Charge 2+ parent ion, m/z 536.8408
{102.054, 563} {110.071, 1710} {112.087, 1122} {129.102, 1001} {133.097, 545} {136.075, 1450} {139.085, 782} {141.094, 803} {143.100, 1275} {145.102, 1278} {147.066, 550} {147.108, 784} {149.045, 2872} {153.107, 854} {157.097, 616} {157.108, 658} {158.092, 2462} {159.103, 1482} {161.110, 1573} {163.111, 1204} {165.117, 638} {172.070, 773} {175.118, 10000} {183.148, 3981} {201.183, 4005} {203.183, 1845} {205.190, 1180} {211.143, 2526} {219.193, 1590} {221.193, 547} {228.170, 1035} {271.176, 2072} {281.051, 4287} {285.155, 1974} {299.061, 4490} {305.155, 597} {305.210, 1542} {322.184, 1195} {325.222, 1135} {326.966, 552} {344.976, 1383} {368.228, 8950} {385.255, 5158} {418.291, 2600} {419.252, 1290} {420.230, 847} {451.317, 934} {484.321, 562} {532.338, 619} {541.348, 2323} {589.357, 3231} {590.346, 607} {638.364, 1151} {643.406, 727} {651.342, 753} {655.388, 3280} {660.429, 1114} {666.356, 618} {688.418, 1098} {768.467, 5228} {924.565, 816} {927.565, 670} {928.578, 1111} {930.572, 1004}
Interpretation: [+304.2054]-INGVPLR
Conf.: 0.95
Modifications: an iTRAQ 8-plex tag on the N-terminus
Precursor error: -3.4 ppm
Share of listed intensity explained: 49%
Bond coverage: 5 of 6
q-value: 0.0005
Protein match: 60S ribosomal protein L6 (PTTT1_LOCUS46281, A0A8J9TCI9)
Species: Phaeodactylum tricornutum
Measured neutral mass: 1071.667 Da
Peak assignments: 175.118 = y1, 368.228 = y3-17, 385.255 = y3, 183.148 = int. PL-28, 655.388 = y6, 589.357 = b3, 418.291 = b1, 211.143 = int. PL, 158.092 = y1-17, 541.348 = y5, 271.176 = y5^2, 305.210 = intact tag, 638.364 = y6-17, 112.087 = imm R-17, 660.429 = a4, 688.418 = b4, 129.102 = int. GV-28, 172.070 = int. NG, 157.108 = y1-18, 532.338 = b2, 157.097 = int. GV, 484.321 = y4

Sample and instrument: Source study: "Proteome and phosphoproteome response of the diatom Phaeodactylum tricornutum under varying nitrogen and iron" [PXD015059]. The material is from Phaeodactylum tricornutum. Conditions of this sample: material: cells. The protein sample was treated with trypsin for digestion. The peptides were measured on LTQ Orbitrap Velos.